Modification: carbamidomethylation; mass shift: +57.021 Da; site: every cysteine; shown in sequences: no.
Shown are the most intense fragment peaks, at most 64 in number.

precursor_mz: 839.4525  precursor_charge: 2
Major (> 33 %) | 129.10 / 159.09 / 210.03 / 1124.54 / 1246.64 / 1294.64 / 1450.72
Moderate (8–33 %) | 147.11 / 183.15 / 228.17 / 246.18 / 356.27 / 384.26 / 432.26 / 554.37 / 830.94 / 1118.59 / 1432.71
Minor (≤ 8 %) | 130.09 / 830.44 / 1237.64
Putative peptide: KVGVGLGTNYEQWVK, near certain
Elemental formula: C77H120N20O22 | Calculated mass: 1676.8886 Da | Intensity explained: 90% | Backbone bonds with an ion: 7 of 14 | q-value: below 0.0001 | Protein match: Periplasmic cystine-binding protein (fliY, Q88RA6) | Species: Pseudomonas putida | Measured neutral mass: 1676.890 Da
Interpreted peaks: y1 147.11 | y2 246.18 | y3 432.26 | y9 1124.54 | y11 1294.64 | y13 1450.72 | b2 228.17 | b4 384.26 | b6 554.37 | b11 1118.59 | b12 1246.64 | b13 1432.71 | y1-H2O 129.10 | y1-NH3 130.09 | a4 356.27 | parent-H2O^2 830.44 | parent-NH3^2 830.94 | immonium W 159.09

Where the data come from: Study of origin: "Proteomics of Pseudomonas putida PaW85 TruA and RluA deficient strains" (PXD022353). Species: Pseudomonas putida KT2440. Experimental condition: strain: PaW85 (KT2440 isogenic); material: whole cells; genotype: wild type; medium: M9 glucose + casamino acids; time: mid-log phase. The peptides come from proteins digested with trypsin. Mass spectrometer used: LTQ Orbitrap XL.